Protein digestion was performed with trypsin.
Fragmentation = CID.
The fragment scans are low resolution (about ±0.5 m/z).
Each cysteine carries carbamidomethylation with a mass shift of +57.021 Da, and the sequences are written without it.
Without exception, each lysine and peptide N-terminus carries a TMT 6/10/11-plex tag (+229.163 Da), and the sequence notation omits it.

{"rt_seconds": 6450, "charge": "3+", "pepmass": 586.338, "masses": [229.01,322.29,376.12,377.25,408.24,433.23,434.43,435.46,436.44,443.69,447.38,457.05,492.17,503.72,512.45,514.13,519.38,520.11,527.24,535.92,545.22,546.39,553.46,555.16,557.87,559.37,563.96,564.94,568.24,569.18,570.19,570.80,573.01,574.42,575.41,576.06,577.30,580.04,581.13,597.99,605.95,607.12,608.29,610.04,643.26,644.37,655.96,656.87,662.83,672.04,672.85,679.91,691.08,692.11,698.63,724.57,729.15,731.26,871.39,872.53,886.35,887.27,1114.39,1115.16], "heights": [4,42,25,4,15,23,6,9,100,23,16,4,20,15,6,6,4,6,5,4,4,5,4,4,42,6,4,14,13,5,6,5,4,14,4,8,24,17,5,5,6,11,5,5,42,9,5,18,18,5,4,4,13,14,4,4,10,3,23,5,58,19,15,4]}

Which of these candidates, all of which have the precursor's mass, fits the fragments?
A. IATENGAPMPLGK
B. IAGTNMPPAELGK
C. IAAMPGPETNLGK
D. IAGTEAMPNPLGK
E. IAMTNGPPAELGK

Candidate A. Series b and y, matched ions: 10 for A, 5 for B, 4 for C, 7 for D and 6 for E.

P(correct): 99%
Ions assigned: 322.29 is y4^2; 376.12 is y1; 377.25 is y1+i; 408.24 is b6^2; 433.23 is y2; 436.44 is y6^2; 443.69 is b7^2; 492.17 is b8^2; 546.39 is y3; 557.87 is b9^2; 643.26 is y4; 644.37 is y4+i; 662.83 is b11^2; 691.08 is b12^2; 871.39 is y6; 872.53 is y6+i; 886.35 is b7; 887.27 is b7+i; 1114.39 is b9